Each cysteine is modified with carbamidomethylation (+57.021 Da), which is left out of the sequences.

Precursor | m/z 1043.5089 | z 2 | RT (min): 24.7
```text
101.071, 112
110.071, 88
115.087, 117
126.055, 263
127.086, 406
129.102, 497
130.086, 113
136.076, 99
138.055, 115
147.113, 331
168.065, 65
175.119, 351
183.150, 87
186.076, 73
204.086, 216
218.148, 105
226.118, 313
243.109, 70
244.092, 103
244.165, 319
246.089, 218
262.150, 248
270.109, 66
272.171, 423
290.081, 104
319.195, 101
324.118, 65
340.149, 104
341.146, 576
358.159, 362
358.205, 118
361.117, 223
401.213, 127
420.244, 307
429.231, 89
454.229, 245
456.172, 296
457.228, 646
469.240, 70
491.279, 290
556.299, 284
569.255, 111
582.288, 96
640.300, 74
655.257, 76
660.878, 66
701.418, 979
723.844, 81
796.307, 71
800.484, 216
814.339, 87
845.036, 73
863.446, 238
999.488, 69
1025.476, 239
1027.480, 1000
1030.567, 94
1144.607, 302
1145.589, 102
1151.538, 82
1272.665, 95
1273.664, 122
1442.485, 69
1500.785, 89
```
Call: [+43.0058]-AMDPQDLQNTEVPIATTAK
Probability: 0.99
Other possibilities: none close
Monoisotopic mass: 2085.0048 Da; Precursor mass error: -0.8 ppm; Backbone bonds with an ion: 13 of 18; Precursor neutral mass: 2085.003 Da; Order taken from the database: A1-M2, P4-Q5, D6-L7, T10-E11, P13-I14
Fragment annotation:
```text
101.071, 112 (Imm-Q)
110.071, 88 (?)
115.087, 117 (?)
126.055, 263 (?)
127.086, 406 (?)
129.102, 497 (y1-H2O)
130.086, 113 (y1-NH3)
136.076, 99 (?)
138.055, 115 (?)
147.113, 331 (y1)
168.065, 65 (?)
175.119, 351 (?)
183.150, 87 (?)
186.076, 73 (?)
204.086, 216 (?)
218.148, 105 (y2)
226.118, 313 (?)
243.109, 70 (?)
244.092, 103 (?)
244.165, 319 (?)
246.089, 218 (b2)
262.150, 248 (?)
270.109, 66 (?)
272.171, 423 (?)
290.081, 104 (?)
319.195, 101 (y3)
324.118, 65 (?)
340.149, 104 (?)
341.146, 576 (int. DPQ)
358.159, 362 (?)
358.205, 118 (?)
361.117, 223 (b3)
401.213, 127 (?)
420.244, 307 (y4)
429.231, 89 (?)
454.229, 245 (int. PQDL)
456.172, 296 (int. DPQD)
457.228, 646 (?)
469.240, 70 (?)
491.279, 290 (y5)
556.299, 284 (?)
569.255, 111 (?)
582.288, 96 (int. PQDLQ)
640.300, 74 (?)
655.257, 76 (?)
660.878, 66 (?)
701.418, 979 (y7)
723.844, 81 (?)
796.307, 71 (?)
800.484, 216 (y8)
814.339, 87 (b7)
845.036, 73 (?)
863.446, 238 (y16^2)
999.488, 69 (?)
1025.476, 239 (?)
1027.480, 1000 (?)
1030.567, 94 (y10)
1144.607, 302 (y11)
1145.589, 102 (?)
1151.538, 82 (?)
1272.665, 95 (y12)
1273.664, 122 (y12 M+1)
1442.485, 69 (?)
1500.785, 89 (y14)
```

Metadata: The sample is from Homo sapiens. Sample conditions: run type: fraction series; material: post-mortem brain tissue; clinical group: dementia; fraction: ERLIC fraction 12. Proteins were subjected to digestion with trypsin. Tandem mass spectra were obtained by HCD.